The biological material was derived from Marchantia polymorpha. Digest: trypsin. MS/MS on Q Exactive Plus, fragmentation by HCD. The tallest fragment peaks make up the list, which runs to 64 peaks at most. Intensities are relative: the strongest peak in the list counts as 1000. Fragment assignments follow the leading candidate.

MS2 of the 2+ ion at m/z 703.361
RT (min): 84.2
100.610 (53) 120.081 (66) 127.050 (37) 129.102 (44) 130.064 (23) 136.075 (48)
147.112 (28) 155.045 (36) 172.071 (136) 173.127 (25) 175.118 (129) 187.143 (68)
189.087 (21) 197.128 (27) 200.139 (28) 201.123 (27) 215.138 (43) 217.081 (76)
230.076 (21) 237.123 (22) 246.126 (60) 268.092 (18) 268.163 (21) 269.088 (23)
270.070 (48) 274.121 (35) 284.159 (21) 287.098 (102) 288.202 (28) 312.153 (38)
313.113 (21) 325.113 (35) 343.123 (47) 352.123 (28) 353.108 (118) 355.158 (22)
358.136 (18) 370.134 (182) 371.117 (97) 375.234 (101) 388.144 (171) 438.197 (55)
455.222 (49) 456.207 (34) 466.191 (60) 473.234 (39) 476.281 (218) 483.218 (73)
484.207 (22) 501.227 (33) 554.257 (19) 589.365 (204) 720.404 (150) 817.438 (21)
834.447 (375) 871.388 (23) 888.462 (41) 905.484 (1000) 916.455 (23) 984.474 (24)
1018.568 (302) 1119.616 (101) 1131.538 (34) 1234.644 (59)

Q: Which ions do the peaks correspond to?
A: [(175.118, "y1"), (288.202, "y2"), (375.234, "y3"), (476.281, "y4"), (589.365, "y5"), (720.404, "y6"), (834.447, "y7"), (905.484, "y8"), (1018.568, "y9"), (1119.616, "y10"), (1234.644, "y11"), (172.071, "b2"), (287.098, "b3"), (388.144, "b4"), (501.227, "b5"), (888.462, "y8-NH3"), (155.045, "b2-NH3"), (269.088, "b3-H2O"), (270.070, "b3-NH3"), (370.134, "b4-H2O"), (371.117, "b4-NH3"), (483.218, "b5-H2O"), (484.207, "b5-NH3"), (554.257, "b6-H2O"), (473.234, "a5"), (173.127, "internal SI-CO"), (187.143, "internal TI-CO"), (189.087, "internal TS"), (197.128, "internal TI-H2O"), (201.123, "internal SI"), (215.138, "internal TI"), (217.081, "internal DT"), (230.076, "internal ND")]

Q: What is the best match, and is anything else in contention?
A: GNDTIANMITSIR
Confidence: confident, 99%

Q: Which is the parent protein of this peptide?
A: Small ribosomal subunit protein uS8c (rps8, P06362), residues 2 to 14.

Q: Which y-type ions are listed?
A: y1, y2, y3, y4, y5, y6, y7, y8, y9, y10 and y11.

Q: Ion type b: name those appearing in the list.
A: b2, b3, b4 and b5.